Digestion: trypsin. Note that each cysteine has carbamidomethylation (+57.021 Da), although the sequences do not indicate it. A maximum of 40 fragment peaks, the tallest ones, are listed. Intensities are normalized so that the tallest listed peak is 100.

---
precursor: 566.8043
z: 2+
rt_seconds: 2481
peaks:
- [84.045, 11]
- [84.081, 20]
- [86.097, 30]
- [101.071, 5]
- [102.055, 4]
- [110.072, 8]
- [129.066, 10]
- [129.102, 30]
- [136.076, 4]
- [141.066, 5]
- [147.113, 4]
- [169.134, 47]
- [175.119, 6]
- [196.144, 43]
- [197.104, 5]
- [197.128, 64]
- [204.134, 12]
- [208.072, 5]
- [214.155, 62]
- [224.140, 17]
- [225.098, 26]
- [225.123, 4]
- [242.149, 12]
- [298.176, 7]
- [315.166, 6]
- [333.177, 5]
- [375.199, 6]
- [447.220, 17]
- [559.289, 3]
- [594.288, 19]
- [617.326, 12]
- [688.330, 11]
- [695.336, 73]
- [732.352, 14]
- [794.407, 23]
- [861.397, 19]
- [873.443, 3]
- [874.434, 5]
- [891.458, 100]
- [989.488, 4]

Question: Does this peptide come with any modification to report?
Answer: No, there is none to report.

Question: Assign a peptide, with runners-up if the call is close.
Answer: QLPVTFNEGK [0.99]

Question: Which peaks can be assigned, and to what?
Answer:
- imm(E-H2O), 84.045
- imm(K-NH3), 84.081
- imm(L/I), 86.097
- a1, 101.071
- imm(E), 102.055
- y1-H2O, 129.102
- y1, 147.113
- int PV-CO, 169.134
- int PV, 197.128
- y2, 204.134
- a2, 214.155
- b2-H2O, 224.140
- b2-NH3, 225.123
- b2, 242.149
- int PVT, 298.176
- y3-H2O, 315.166
- y3, 333.177
- y4, 447.220
- int PVTFN, 559.289
- y5, 594.288
- int PVTFNE, 688.330
- y6, 695.336
- y7, 794.407
- y8-H2O, 873.443
- y8-NH3, 874.434
- y8, 891.458
Probably co-isolated: SHIQELKEDLEAER/3 at m/z 566.29, with y1 175.119, b2 225.098, y3 375.199, y5 617.326, y6 732.352, y7 861.397, y8 989.488